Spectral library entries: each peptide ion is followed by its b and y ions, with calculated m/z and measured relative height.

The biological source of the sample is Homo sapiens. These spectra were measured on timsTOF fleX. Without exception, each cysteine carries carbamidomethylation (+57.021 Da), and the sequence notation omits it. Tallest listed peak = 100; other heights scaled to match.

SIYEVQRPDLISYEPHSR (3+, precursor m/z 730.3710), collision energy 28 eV
> 248.635	14 = y4++
> 262.151	67 = y2
> 438.204	38 = y7++
> 493.229	24 = b4
> 494.746	57 = y8++
> 496.263	58 = y4
> 601.314	87 = b10++
> 625.305	14 = y5
> 657.856	48 = b11++
> 701.372	62 = b12++
> 735.378	62 = y12++
> 788.369	44 = y6
> 799.408	56 = y13++
> 847.425	55 = b14++
> 848.942	100 = y14++
> 875.401	55 = y7
> 876.457	27 = b7
> 913.463	53 = y15++
> 964.481	30 = b16++
> 988.485	29 = y8
> 994.995	65 = y16++
> 1101.569	38 = y9
> 1201.621	14 = b10
> 1313.648	24 = y11
> 1314.705	22 = b11

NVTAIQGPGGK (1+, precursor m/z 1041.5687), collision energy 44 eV
> 415.230	36 = y5
> 499.287	66 = b5
> 828.457	41 = y9
> 838.442	52 = b9
> 927.526	100 = y10

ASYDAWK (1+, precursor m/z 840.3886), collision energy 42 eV
> 404.229	100 = y3
> 437.167	46 = b4
> 508.204	62 = b5
> 682.320	56 = y5
> 694.283	14 = b6